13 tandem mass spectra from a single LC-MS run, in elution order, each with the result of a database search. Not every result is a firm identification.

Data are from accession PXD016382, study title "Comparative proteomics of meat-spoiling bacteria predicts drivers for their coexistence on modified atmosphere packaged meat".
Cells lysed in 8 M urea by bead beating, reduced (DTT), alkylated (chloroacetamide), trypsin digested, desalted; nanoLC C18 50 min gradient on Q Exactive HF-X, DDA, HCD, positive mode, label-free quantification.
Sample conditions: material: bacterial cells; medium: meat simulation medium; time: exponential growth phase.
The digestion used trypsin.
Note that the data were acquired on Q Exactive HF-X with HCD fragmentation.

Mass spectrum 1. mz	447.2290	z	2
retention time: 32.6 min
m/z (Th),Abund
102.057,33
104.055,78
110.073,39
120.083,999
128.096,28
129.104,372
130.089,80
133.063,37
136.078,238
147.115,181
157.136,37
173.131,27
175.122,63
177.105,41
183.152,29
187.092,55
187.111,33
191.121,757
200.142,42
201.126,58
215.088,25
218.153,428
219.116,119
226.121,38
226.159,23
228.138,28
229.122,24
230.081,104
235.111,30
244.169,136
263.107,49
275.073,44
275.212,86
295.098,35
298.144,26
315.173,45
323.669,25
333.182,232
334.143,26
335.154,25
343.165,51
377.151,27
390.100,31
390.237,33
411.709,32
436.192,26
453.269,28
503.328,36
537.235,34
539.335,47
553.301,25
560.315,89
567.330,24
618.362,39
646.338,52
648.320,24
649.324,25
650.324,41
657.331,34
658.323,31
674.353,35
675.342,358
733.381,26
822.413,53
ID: AFDNIN[Deamidated]AK (99%)
Molecular formula: C39H60N10O14; Cleavages seen: 6 of 7; Protein match: Aminopeptidase (BTBSAS_200005, A0A1D2L015); Organism: Brochothrix thermosphacta; Order taken from the database: N4-I5
Fragment matches: 120.083 [imm F]; 129.104 [y1-H2O]; 130.089 [y1-NH3]; 147.115 [y1]; 191.121 [a2]; 200.142 [y2-H2O]; 201.126 [y2-NH3]; 218.153 [y2]; 219.116 [b2]; 228.138 [int NI]; 229.122 [int IN[Deamidated]]; 230.081 [int DN]; 235.111 [int FD-CO]; 263.107 [int FD]; 315.173 [y3-H2O]; 333.182 [y3]; 334.143 [b3]; 343.165 [int DNI]; 377.151 [int FDN]; 411.709 [y7++]; 560.315 [y5]; 657.331 [y6-H2O]; 675.342 [y6]; 822.413 [y7]

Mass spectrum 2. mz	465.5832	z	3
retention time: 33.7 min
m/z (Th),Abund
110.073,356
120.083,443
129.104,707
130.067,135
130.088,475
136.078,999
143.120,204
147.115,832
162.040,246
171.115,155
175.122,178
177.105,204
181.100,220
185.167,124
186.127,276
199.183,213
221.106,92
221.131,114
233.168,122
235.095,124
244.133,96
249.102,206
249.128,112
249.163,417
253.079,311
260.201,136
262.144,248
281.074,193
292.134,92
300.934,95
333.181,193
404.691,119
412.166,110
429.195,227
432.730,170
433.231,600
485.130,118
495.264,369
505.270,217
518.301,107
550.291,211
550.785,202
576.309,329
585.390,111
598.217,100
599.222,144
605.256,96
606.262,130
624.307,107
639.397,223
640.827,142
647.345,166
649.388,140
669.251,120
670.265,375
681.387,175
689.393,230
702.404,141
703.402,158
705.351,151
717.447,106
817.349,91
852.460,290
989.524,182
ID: IYQHYLAATADK via the M+1 peak (99%)
Molecular formula: C64H96N16O19; Cleavages seen: 9 of 11; Protein match: ATP-dependent helicase/deoxyribonuclease subunit B (addB, A0A2X0QQK9); Organism: Brochothrix thermosphacta; Order taken from the database: Y2-Q3, A8-T9
Fragment matches: 110.073 [imm H]; 129.104 [y1-H2O]; 130.088 [y1-NH3]; 136.078 [imm Y]; 147.115 [y1]; 244.133 [y2-H2O]; 249.163 [a2]; 262.144 [y2]; 333.181 [y3]; 429.195 [int YQH]; 495.264 [y9++]; 505.270 [y5]; 550.291 [y10-H2O++]; 550.785 [y10-NH3++]; 576.309 [y6]; 640.827 [y11++]; 689.393 [y7]; 705.351 [b5]; 852.460 [y8]; 989.524 [y9]

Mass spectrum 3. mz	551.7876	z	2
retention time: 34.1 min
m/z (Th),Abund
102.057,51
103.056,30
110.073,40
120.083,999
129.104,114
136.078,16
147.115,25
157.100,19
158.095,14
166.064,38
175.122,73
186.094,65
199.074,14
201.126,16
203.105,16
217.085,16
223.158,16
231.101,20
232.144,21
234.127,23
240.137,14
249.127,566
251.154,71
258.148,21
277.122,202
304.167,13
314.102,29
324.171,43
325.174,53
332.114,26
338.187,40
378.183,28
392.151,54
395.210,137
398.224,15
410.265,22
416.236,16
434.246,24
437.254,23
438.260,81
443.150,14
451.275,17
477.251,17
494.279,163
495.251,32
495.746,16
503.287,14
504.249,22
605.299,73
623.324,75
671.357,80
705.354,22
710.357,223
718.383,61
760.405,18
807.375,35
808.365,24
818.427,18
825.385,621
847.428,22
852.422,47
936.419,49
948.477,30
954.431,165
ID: IHFSN[Deamidated]NIEK (35%); something else (65%)
Fragment matches: 102.057 [imm E]; 110.073 [imm H]; 120.083 [imm F]; 129.104 [y1-H2O]; 147.115 [y1]; 223.158 [a2]; 234.127 [b4-H2O++]; 251.154 [b2]; 258.148 [y2-H2O]; 398.224 [b3]; 503.287 [y4]; 705.354 [y6]; 852.422 [y7]

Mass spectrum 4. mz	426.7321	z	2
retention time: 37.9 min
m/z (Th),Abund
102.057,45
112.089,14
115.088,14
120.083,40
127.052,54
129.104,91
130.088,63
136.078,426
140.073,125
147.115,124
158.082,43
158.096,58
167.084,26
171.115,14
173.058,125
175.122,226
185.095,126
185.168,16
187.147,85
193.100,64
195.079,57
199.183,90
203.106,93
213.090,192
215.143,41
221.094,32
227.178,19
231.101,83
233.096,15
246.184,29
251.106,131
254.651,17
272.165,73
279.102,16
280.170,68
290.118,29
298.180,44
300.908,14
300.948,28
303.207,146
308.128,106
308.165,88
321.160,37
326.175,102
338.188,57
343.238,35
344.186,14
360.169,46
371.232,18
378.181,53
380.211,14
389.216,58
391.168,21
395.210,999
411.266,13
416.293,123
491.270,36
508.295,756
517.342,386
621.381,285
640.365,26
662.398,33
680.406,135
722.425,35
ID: GN[Deamidated]YTLGVK (98%)
Molecular formula: C38H61N9O13; Cleavages seen: 6 of 7; Protein match: Large ribosomal subunit protein uL5 (rplE, A0A1D2KUG4); Organism: Brochothrix thermosphacta; Order taken from the database: G1-N2
Fragment matches: 129.104 [y1-H2O]; 130.088 [y1-NH3]; 136.078 [imm Y]; 147.115 [y1]; 173.058 [b2]; 246.184 [y2]; 272.165 [int TLG]; 303.207 [y3]; 308.128 [a3]; 371.232 [int TLGV]; 389.216 [y7-H2O++]; 416.293 [y4]; 517.342 [y5]; 662.398 [y6-H2O]; 680.406 [y6]

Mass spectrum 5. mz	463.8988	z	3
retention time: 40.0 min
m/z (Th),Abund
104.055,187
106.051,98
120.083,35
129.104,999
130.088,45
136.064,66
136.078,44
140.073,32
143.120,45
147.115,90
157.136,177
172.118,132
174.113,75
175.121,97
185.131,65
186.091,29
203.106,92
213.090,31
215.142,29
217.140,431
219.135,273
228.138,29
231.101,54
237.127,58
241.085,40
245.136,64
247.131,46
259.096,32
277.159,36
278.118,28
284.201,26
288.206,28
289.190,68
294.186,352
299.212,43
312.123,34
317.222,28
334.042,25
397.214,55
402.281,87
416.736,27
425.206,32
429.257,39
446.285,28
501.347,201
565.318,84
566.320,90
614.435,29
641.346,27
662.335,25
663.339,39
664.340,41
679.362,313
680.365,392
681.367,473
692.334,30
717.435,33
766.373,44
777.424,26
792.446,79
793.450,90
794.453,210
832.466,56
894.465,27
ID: TETYKLEDFDK via the M+1 peak (40%); something else (60%)
Fragment matches: 120.083 [imm F]; 130.088 [y1-NH3]; 136.078 [imm Y]; 147.115 [y1]; 203.106 [a2]; 213.090 [b2-H2O]; 231.101 [b2]; 766.373 [y6]; 894.465 [y7]

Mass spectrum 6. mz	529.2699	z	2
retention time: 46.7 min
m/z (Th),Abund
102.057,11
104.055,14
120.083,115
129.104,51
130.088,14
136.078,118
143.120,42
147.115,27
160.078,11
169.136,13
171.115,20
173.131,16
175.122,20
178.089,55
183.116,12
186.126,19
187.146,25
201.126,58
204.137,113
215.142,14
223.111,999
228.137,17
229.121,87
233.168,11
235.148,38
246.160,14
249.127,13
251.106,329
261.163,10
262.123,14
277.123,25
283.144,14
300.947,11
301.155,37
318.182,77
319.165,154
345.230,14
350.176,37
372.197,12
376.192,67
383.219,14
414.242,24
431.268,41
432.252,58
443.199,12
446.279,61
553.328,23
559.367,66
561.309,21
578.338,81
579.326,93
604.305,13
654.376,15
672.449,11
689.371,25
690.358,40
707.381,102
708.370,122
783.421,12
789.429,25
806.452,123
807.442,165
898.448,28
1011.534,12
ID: SYVEFLN[Deamidated]GK (80%); something else (20%)
Fragment matches: 102.057 [imm E]; 120.083 [imm F]; 129.104 [y1-H2O]; 130.088 [y1-NH3]; 136.078 [imm Y]; 147.115 [y1]; 186.126 [y2-H2O]; 201.126 [int VE-CO]; 204.137 [y2]; 223.111 [a2]; 229.121 [int VE]; 233.168 [int FL-CO]; 249.127 [int EF-CO]; 251.106 [b2]; 261.163 [int FL]; 277.123 [int EF]; 301.155 [y3-H2O]; 319.165 [y3]; 350.176 [b3]; 376.192 [int VEF]; 414.242 [y4-H2O]; 432.252 [y4]; 579.326 [y5]; 690.358 [y6-H2O]; 708.370 [y6]; 789.429 [y7-H2O]; 807.442 [y7]

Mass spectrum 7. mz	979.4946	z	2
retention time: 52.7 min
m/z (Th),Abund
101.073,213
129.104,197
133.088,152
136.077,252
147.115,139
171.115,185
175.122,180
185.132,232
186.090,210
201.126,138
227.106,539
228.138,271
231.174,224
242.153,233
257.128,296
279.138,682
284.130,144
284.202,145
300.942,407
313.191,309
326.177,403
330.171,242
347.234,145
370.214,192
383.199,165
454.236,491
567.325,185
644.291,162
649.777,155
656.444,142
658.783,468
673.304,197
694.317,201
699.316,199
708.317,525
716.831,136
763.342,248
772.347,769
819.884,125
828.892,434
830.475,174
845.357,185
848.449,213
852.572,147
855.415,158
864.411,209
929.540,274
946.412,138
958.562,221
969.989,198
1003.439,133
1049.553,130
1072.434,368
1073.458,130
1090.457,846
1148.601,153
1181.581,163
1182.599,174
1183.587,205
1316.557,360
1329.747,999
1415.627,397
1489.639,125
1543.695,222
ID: AYATHEGDTGSPEVQIAVL (90%)
Molecular formula: C85H132N22O31; Cleavages seen: 9 of 18; Protein match: Small ribosomal subunit protein uS15 (rpsO, A0A1D2JQP6); Organism: Brochothrix thermosphacta; Specificity: one end was not made by the enzyme; Order taken from the database: A1-E6, G7-D8, G10-S11, P12-E13, V18-L19
Fragment matches: 101.073 [imm Q]; 136.077 [imm Y]; 231.174 [y2]; 284.202 [y3-H2O]; 313.191 [int QIA]; 326.177 [int PEV]; 454.236 [int PEVQ]; 567.325 [int PEVQI]; 649.777 [b13-H2O++]; 658.783 [b13++]; 673.304 [b6]; 699.316 [b14-H2O++]; 708.317 [b14++]; 763.342 [b15-H2O++]; 772.347 [b15++]; 819.884 [b16-H2O++]; 828.892 [b16++]; 845.357 [b8]; 864.411 [b17++]; 946.412 [b9]; 1090.457 [b11]; 1316.557 [b13]; 1415.627 [b14]; 1543.695 [b15]

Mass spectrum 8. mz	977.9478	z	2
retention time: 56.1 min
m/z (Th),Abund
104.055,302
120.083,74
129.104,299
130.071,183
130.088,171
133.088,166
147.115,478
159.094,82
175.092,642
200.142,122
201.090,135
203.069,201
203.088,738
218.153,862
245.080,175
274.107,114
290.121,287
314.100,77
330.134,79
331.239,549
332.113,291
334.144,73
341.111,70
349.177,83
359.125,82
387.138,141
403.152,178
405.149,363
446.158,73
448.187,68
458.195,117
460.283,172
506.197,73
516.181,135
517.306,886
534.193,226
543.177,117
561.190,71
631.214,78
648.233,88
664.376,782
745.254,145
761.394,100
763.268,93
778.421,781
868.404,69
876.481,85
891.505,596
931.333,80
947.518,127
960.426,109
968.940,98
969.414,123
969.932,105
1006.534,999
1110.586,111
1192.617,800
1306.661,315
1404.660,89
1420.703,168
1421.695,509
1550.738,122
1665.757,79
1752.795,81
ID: MASDEN[Deamidated]NWDLNFGEIAK (75%); MASDENN[Deamidated]WDLNFGEIAK (20%)
Protein match: 6-phosphogluconate dehydrogenase, decarboxylating (gndA, A0A1D2LDY5); Organism: Brochothrix thermosphacta
Fragment matches for the leading candidate: 104.055 [imm M]; 120.083 [imm F]; 129.104 [y1-H2O]; 130.088 [y1-NH3]; 147.115 [y1]; 159.094 [imm W]; 175.092 [a2]; 200.142 [y2-H2O]; 203.069 [int SD]; 203.088 [b2]; 218.153 [y2]; 245.080 [int DE]; 274.107 [int ASD]; 290.121 [b3]; 314.100 [int SDE-H2O]; 331.239 [y3]; 332.113 [int SDE]; 334.144 [int FGE]; 359.125 [int EN[Deamidated]N]; 387.138 [b4-H2O]; 403.152 [int ASDE]; 405.149 [b4]; 448.187 [int NFGE]; 460.283 [y4]; 506.197 [a5]; 516.181 [b5-H2O]; 517.306 [y5]; 534.193 [b5]; 631.214 [b6-H2O]; 664.376 [y6]; 745.254 [b7-H2O]; 761.394 [y7-NH3]; 763.268 [b7]; 778.421 [y7]; 891.505 [y8]; 931.333 [b8-H2O]; 968.940 [parent-H2O++]; 1006.534 [y9]; 1192.617 [y10]; 1306.661 [y11]; 1404.660 [y12-NH3]; 1421.695 [y12]; 1550.738 [y13]; 1665.757 [y14]; 1752.795 [y15]

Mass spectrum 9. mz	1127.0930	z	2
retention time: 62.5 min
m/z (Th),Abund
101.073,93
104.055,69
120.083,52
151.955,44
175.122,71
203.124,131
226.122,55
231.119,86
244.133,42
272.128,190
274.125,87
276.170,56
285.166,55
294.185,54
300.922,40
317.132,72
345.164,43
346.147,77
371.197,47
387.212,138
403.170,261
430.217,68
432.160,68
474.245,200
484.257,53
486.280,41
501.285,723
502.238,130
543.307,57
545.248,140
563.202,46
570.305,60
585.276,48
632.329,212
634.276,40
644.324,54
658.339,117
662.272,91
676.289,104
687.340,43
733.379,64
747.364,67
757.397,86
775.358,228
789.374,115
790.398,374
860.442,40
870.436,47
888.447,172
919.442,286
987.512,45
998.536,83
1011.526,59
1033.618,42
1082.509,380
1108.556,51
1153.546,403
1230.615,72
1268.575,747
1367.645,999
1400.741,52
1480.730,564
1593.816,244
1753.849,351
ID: TPQPISDLAVTMPTIYTEFK via the M+1 peak (40%); TPQ[Deamidated]PISDLAVTMPTIYTEFK (10%); something else (50%)
Fragment matches for the leading candidate: 101.073 [imm Q]; 104.055 [imm M]; 120.083 [imm F]; 294.185 [y2]; 687.340 [y5]; 757.397 [y13++]; 998.536 [y8]; 1230.615 [y10]; 1400.741 [y12]

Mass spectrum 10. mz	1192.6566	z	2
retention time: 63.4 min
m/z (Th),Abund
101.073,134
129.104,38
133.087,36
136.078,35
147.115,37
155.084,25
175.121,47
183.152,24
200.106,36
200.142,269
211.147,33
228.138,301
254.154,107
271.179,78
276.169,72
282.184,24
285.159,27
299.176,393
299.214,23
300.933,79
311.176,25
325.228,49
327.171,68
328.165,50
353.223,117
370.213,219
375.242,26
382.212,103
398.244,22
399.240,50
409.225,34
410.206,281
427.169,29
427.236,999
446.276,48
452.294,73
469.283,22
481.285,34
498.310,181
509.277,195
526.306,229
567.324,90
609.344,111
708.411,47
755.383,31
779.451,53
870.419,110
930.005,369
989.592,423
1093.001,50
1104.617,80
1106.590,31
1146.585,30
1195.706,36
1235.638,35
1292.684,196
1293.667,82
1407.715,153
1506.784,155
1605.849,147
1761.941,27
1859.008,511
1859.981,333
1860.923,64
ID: [Carbamidomethyl]-AVAAGVPGVVVDGMDPLAVYAVTR (75%); something else (25%)
Fragment matches: 101.073 [a1]; 136.078 [imm Y]; 155.084 [int PG]; 175.121 [y1]; 183.152 [int PL-CO]; 200.106 [int AAG]; 200.142 [a2]; 211.147 [int PL]; 228.138 [b2]; 254.154 [int GVP]; 271.179 [a3]; 276.169 [y2]; 282.184 [int PLA]; 299.176 [b3]; 311.176 [int GVPG]; 353.223 [int VPGV]; 370.213 [b4]; 375.242 [y3]; 399.240 [a5]; 409.225 [b5-H2O]; 427.236 [b5]; 446.276 [y4]; 452.294 [int PGVVV]; 498.310 [a6]; 526.306 [b6]; 567.324 [int PGVVVD]; 609.344 [y5]; 708.411 [y6]; 779.451 [b9]; 930.005 [y18++]; 989.592 [y9]; 1104.617 [y10]; 1292.684 [y12]; 1407.715 [y13]; 1506.784 [y14]; 1605.849 [b17]; 1761.941 [y17]; 1859.008 [y18]

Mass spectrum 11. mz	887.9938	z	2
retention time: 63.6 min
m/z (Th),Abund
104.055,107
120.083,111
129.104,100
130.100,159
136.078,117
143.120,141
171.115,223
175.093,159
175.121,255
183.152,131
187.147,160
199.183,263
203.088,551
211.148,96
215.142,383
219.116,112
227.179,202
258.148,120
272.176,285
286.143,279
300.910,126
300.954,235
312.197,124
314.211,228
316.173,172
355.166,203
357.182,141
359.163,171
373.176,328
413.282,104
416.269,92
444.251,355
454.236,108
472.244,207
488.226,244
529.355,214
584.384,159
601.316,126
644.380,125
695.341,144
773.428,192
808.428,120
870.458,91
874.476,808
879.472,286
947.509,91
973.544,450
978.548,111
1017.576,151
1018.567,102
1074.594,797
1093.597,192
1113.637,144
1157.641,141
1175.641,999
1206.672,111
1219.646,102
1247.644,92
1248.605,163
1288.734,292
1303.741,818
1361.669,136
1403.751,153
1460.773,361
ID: GLSDVPITIAIFAQN[Deamidated]SK (65%); GLSDVPITIAIFAQ[Deamidated]NSK (35%)
Protein match: Putative lipoprotein (yerH, A0A1D2KNC1); Organism: Brochothrix thermosphacta
Fragment matches for the leading candidate: 120.083 [imm F]; 129.104 [y1-H2O]; 143.120 [a2]; 171.115 [b2]; 258.148 [b3]; 312.197 [int PIT]; 355.166 [b4-H2O]; 373.176 [b4]; 444.251 [a5]; 454.236 [b5-H2O]; 472.244 [b5]; 695.341 [y6]; 808.428 [y7]; 879.472 [y8]; 1093.597 [y10]; 1206.672 [y11]; 1303.741 [y12]

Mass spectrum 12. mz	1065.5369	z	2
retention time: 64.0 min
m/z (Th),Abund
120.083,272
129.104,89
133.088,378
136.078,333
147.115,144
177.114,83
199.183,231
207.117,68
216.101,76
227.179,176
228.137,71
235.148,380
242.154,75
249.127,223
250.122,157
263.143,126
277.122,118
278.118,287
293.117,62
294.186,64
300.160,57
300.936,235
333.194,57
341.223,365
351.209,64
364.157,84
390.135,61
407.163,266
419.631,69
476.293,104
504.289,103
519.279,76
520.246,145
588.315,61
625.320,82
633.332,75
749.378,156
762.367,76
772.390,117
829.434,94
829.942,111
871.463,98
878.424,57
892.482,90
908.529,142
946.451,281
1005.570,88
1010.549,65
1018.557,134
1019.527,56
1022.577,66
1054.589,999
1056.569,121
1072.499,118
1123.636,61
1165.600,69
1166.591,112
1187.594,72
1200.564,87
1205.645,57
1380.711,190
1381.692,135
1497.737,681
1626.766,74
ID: LINYEPSLQYFNEWWK (99%)
Molecular formula: C104H140N22O27; Cleavages seen: 10 of 15; Protein match: Glucose-6-phosphate isomerase (pgi, A0A1D2LA04); Organism: Brochothrix thermosphacta; Specificity: one end was not made by the enzyme; Order taken from the database: P6-L8, Y10-F11, N12-E13
Fragment matches: 120.083 [imm F]; 129.104 [y1-H2O]; 136.078 [imm Y]; 147.115 [y1]; 199.183 [a2]; 227.179 [b2]; 333.194 [y2]; 341.223 [b3]; 407.163 [int NYE]; 476.293 [a4]; 504.289 [b4]; 519.279 [y3]; 520.246 [int INYE]; 633.332 [b5]; 749.378 [y11++]; 762.367 [y5]; 1072.499 [y7]; 1200.564 [y8]; 1497.737 [y11]

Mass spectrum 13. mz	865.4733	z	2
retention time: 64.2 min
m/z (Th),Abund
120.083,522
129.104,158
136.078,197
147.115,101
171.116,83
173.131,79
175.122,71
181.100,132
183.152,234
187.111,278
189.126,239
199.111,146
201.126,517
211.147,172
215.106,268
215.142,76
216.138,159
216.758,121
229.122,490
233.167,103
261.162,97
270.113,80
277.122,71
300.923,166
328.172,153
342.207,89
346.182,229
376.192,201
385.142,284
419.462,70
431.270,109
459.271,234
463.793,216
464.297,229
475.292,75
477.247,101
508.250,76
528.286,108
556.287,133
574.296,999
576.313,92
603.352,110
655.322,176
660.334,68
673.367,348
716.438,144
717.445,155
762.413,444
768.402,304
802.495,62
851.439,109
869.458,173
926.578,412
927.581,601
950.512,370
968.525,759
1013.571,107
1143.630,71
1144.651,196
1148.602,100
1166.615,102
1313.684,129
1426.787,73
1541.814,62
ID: SKYEFLTVPTFIDVA (99%)
Molecular formula: C83H124N16O24; Cleavages seen: 10 of 14; Protein match: Glutaredoxin (BTBSAS_140013, A0A1D2K7X3); Organism: Brochothrix thermosphacta; Specificity: one end was not made by the enzyme; Order taken from the database: S1-K2, Y3-E4, P9-T10, V14-A15
Fragment matches: 120.083 [imm F]; 136.078 [imm Y]; 171.116 [y2-H2O]; 189.126 [y2]; 199.111 [b2-NH3]; 216.138 [b2]; 328.172 [int PTF-H2O]; 346.182 [int PTF]; 376.192 [int FID]; 459.271 [int PTFI]; 508.250 [b4]; 574.296 [int PTFID]; 655.322 [b5]; 673.367 [int PTFIDV]; 762.413 [y7]; 768.402 [b6]; 851.439 [b7-H2O]; 869.458 [b7]; 950.512 [b8-H2O]; 968.525 [b8]; 1148.602 [b10-H2O]; 1166.615 [b10]; 1313.684 [b11]; 1426.787 [b12]; 1541.814 [b13]